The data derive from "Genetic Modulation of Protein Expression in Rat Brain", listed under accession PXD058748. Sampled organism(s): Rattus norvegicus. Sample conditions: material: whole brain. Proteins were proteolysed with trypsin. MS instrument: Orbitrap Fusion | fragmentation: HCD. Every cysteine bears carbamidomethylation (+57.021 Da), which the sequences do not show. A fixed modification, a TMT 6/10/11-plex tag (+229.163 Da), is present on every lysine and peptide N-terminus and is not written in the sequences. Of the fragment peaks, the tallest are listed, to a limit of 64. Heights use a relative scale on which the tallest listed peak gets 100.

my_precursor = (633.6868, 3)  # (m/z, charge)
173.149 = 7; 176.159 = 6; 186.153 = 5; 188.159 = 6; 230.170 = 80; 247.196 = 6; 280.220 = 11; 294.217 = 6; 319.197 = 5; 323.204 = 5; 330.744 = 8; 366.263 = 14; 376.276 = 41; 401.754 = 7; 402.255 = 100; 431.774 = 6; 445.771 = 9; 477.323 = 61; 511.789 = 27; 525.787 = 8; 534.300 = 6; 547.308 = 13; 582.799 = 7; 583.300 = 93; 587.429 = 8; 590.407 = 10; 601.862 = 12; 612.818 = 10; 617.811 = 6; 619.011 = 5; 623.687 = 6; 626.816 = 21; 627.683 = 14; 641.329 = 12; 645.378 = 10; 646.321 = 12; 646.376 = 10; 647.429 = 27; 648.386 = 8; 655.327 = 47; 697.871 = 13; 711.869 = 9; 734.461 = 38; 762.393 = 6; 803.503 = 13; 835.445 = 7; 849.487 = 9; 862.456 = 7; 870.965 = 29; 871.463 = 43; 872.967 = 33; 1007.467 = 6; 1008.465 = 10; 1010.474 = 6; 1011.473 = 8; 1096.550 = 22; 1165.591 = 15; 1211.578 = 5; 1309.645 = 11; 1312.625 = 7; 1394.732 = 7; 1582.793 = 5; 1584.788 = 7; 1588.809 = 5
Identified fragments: y1 +K 376.276, y2 +T 477.323, y3 +I 590.407, y4 +G 647.429, y5 +S 734.461, y6 +D 849.487, y8 +SC 1096.550, y9 +D 1211.578, y10 +T 1312.625, b1 +K 587.429, b1^2 294.217, b3 +TD 803.503, b3^2 402.255, b4^2 +S 445.771, b5^2 +C 525.787, b6 +D 1165.591, b6^2 583.300, b7^2 +S 626.816, b8 +G 1309.645, b8^2 655.327, b9^2 +I 711.869, b10^2 +T 762.393, b7-H2O^2 617.811, b8-H2O^2 646.321, parent-H2O^3 627.683, cleaved tag 230.170
Top hit: KTDSCDSGITK
How sure: 0.99
Other candidates: nothing close
Modifications: only the fixed ones
Elemental formula: C71[13C]12H142N17[15N]3O27S
Theoretical neutral mass: 1898.0388 Da
Intensity explained: 63%
Bond coverage: 10 of 10
Precursor neutral mass: 1898.039 Da
Order not shown by the fragments: none